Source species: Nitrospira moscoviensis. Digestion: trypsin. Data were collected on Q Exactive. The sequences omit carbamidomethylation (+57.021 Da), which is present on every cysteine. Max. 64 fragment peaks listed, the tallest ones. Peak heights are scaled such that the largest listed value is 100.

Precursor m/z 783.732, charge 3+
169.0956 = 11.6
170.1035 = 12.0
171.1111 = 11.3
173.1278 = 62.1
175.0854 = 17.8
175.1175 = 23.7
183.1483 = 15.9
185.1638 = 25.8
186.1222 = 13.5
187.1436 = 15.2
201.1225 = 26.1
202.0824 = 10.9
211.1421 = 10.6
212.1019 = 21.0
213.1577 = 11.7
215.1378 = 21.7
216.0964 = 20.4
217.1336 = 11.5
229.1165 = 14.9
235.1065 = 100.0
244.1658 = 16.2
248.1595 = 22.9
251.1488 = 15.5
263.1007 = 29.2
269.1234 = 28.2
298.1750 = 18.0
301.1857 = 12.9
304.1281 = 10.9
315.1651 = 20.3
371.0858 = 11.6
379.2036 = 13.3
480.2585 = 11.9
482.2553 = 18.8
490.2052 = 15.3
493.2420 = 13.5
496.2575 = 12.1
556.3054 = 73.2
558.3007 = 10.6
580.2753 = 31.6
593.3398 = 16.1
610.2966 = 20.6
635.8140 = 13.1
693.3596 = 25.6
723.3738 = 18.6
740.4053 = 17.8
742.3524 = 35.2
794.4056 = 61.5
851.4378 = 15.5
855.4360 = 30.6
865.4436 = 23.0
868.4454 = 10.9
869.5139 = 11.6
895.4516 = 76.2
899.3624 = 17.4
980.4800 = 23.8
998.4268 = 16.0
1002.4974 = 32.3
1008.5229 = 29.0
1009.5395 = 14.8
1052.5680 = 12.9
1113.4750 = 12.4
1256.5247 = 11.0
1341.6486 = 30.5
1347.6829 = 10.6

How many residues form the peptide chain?
22 amino acid residues.

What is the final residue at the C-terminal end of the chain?
Lysine (K).

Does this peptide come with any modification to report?
The answer is no.

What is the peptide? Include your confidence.
#1 DFSGVVHIFPNGAITTLSNMTK (0.99)

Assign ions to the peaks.
235.1065: a(2), 248.1595: y(2), 263.1007: b(2), 269.1234: PNG internal, 315.1651: LSN internal, 379.2036: y(3), 493.2420: y(4), 496.2575: y(9)-17^2+, 580.2753: y(5), 635.8140: b(12)^2+, 693.3596: y(6), 742.3524: b(7), 794.4056: y(7), 855.4360: b(8), 895.4516: y(8), 1002.4974: b(9), 1008.5229: y(9), 1341.6486: b(13), 1347.6829: y(13)

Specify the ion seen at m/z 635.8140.
The peak at m/z 635.8140 is assigned to b(12)^2+, which represents the first 12 residues (DFSGVVHIFPNG), charge 2+.